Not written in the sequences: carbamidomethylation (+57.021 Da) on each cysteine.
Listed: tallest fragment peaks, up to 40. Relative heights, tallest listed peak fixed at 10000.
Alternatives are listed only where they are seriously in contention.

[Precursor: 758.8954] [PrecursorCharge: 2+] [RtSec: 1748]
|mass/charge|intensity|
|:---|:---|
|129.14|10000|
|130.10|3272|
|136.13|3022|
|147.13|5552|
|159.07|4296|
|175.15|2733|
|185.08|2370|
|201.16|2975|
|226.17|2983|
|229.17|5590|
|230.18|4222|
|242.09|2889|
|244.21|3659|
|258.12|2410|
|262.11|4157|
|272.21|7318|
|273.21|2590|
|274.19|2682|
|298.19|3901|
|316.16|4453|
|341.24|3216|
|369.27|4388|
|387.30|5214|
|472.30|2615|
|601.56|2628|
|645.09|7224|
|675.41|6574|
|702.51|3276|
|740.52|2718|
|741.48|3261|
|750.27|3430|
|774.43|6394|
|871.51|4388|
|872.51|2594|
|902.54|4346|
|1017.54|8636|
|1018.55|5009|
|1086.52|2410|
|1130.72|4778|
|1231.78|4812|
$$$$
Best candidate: IDSAIDKVGEQVDK
How sure: secure
Modifications: none; Molecular formula: C64H109N17O25; Theoretical neutral mass: 1515.7781 Da; Precursor error: -1.2 ppm; Explained intensity: 60%; Bonds covered: 10 of 13; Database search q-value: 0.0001; Measured neutral mass: 1515.776 Da; Order taken from the database: G9-V12
Fragment assignments: [(129.14, "y1-H2O"), (147.13, "y1"), (201.16, "a2"), (229.17, "b2"), (262.11, "y2"), (298.19, "b3-H2O"), (316.16, "b3"), (369.27, "b4-H2O"), (387.30, "b4"), (472.30, "a5 or y4-NH3"), (601.56, "y11 2+"), (645.09, "y12 2+"), (675.41, "y6"), (702.51, "y13 2+"), (750.27, "parent-H2O 2+"), (774.43, "y7"), (902.54, "y8"), (1017.54, "y9"), (1018.55, "y9 iso1"), (1130.72, "y10")]

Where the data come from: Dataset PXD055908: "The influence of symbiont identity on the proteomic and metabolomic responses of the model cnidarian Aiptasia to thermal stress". Sampled organism(s): Exaiptasia diaphana. Sample conditions: material: host tissue fraction (symbionts removed). Proteolysis: trypsin. Run on Orbitrap Fusion Lumos, fragmented with HCD. The fragment scans are low resolution (about ±0.5 m/z).